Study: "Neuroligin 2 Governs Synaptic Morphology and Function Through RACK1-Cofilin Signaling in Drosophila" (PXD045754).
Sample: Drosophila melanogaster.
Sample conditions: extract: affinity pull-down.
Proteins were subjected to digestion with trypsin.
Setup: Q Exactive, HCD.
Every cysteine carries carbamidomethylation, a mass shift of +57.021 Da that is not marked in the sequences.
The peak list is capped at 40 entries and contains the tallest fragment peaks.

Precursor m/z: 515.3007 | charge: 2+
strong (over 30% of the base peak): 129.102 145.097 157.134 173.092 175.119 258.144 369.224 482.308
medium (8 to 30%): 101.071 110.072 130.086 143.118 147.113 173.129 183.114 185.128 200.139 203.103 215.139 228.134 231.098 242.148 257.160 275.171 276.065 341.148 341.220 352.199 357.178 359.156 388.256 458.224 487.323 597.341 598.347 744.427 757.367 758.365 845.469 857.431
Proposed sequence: ALTEQVIQK
Est. probability: 99%
Calculated monoisotopic mass: 1028.5866 Da
Precursor mass error: +0.2 ppm
Bonds covered: 6 of 8
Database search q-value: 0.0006
Order not shown by the fragments: A1-L2, E4-Q5
Fragment assignments:
101.071  immonium Q
129.102  y1-H2O+
130.086  y1-NH3+
147.113  y1+
157.134  a2+
185.128  b2+
257.160  y2-H2O+
258.144  y2-NH3+
275.171  y2+
341.148  int. TEQ-H2O
341.220  int. QVI
357.178  int. EQV
359.156  int. TEQ
388.256  y3+
458.224  int. TEQV
487.323  y4+
598.347  y5-NH3+
744.427  y6+
845.469  y7+